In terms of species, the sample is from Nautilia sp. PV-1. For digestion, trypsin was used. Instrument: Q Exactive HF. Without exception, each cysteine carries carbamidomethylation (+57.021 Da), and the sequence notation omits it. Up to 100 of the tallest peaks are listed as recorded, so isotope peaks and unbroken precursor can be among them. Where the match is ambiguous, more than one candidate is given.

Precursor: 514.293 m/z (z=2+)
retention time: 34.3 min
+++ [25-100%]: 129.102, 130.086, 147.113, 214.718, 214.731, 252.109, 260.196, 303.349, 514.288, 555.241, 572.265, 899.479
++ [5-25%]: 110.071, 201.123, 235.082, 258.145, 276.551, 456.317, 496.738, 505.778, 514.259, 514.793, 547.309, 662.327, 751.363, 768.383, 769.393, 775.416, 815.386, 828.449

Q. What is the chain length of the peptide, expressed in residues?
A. The peptide has 9 residues.

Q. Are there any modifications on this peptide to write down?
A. The answer is no.

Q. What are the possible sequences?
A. {"KAEENPVLK": "99%"}

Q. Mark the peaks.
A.
129.102  y(1)-H2O
130.086  y(1)-NH3
147.113  y(1)
260.196  y(2)
456.317  y(4)
505.778  precursor-NH3 2+
514.288  precursor 2+
514.793  precursor 2+ isotope
555.241  b(5)-NH3
572.265  b(5)
751.363  b(7)-NH3
768.383  b(7)
828.449  y(7)
899.479  y(8)

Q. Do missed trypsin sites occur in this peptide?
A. Count: 1. Location: after K1.

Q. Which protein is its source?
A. Thiamine biosynthesis protein:ExsB (NAMH_1189, B9LAC4, Nautilia profundicola), residues 240 to 248.